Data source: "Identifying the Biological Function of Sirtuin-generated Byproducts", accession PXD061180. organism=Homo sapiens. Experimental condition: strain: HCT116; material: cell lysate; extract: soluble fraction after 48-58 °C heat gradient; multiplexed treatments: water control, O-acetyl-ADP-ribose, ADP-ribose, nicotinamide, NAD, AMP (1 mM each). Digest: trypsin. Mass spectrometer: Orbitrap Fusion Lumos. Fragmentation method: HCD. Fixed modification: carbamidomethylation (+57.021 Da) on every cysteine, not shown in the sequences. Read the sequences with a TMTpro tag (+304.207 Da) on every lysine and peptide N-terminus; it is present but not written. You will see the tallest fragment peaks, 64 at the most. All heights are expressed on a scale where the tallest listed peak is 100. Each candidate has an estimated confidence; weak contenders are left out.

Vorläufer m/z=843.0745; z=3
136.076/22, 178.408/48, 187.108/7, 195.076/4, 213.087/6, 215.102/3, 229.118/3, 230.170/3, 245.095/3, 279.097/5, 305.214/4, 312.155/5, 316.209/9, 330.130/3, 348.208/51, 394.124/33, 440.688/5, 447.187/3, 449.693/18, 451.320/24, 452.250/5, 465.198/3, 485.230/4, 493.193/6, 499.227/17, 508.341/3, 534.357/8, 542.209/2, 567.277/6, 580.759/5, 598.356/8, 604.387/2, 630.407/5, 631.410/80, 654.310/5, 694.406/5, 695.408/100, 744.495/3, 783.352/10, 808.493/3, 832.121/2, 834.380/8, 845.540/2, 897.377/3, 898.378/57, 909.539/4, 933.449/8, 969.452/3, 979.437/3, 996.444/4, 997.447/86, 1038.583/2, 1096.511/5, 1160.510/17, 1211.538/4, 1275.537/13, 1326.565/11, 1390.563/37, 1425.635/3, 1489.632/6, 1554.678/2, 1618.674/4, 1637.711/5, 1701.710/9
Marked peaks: 451.320 (y1 +K), 598.356 (y2 +M(ox)), 695.408 (y3 +P), 348.208 (y3++), 808.493 (y4 +I), 909.539 (y5 +T), 1038.583 (y6 +E), 452.250 (b1 +M(ox)), 567.277 (b2 +D), 654.310 (b3 +S), 783.352 (b4 +E), 898.378 (b5 +D), 997.447 (b6 +V), 1160.510 (b7 +Y), 1275.537 (b8 +D), 1390.563 (b9 +D), 1489.632 (b10 +V), 1618.674 (b11 +E), 534.357 (y2-CH4SO), 631.410 (y3-CH4SO), 316.209 (y3-CH4SO++), 744.495 (y4-CH4SO), 845.540 (y5-CH4SO), 834.380 (b5-CH4SO), 933.449 (b6-CH4SO), 979.437 (b6-H2O), 1096.511 (b7-CH4SO), 1211.538 (b8-CH4SO), 1326.565 (b9-CH4SO), 1425.635 (b10-CH4SO), 1554.678 (b11-CH4SO), 1701.710 (b12-H2O), 969.452 (a6), 187.108 (internal DV-CO), 215.102 (internal DV), 229.118 (internal VE), 245.095 (internal PM(ox)), 279.097 (internal YD), 330.130 (internal DDV), 394.124 (internal YDD), 493.193 (internal DVYD), 136.076 (imm Y), 305.214 (tag ion)
Proposed peptide: M(ox)DSEDVYDDVETIPM(ox)K (0.99)
Chemical formula: C95[13C]14H173N19[15N]4O40S2
Precursor mass error: +0.6 ppm
Explained intensity: 82%
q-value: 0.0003
Protein match: Prominin-1 (PROM1, O43490)
Observed mass: 2526.202 Da
Order taken from the database: none